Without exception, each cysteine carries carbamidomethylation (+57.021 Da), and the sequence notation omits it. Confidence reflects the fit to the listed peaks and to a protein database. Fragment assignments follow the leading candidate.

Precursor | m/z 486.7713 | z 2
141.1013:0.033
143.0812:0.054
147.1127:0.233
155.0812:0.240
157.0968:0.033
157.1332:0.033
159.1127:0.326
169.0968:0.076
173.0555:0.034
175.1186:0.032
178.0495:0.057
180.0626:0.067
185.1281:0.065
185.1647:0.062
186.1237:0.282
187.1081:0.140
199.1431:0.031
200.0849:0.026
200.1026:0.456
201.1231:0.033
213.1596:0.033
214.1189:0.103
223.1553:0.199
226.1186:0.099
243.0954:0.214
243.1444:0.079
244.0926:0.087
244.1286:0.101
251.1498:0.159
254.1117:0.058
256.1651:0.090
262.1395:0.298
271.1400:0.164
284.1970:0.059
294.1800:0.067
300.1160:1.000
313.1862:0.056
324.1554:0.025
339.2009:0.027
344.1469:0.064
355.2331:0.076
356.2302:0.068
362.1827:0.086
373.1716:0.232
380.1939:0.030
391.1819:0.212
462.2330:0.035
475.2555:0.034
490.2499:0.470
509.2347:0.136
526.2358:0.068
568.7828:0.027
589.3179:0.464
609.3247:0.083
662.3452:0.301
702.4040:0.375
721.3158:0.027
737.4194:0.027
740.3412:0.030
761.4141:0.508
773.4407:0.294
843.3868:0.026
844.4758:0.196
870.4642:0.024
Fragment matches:
147.11 y1
262.14 y2
391.18 y3
490.25 y4
589.32 y5
702.40 y6
773.44 y7
844.48 y8
200.10 b3
271.14 b4
244.13 y2-H2O
373.17 y3-H2O
243.14 a4
214.12 int. AAA
256.17 int. AAL
284.20 int. ALV
344.15 int. VED
355.23 int. AALV
Proposed sequence: GAAALVVEDK (0.99)
Monoisotopic mass: 971.5288 Da | Backbone bonds with an ion: 8 of 9 | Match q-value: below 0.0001 | Species: Bdellovibrio bacteriovorus | Measured neutral mass: 971.528 Da
Apparently also in the isolation window: HIEEPDKSDIFK/3 at m/z 486.58, with b2 251.15, y2 294.18, b3 380.19, b4 509.23, y5 609.32, b6 721.32, y6 737.42

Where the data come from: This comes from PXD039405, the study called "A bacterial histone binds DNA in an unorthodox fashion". Recorded for this sample: organism: Bdellovibrio bacteriovorus; material: cells; extract: whole cell extract; method: Q Exactive, HCD, 120 min gradient. The digestion used trypsin. For these spectra the fragmentation method was HCD.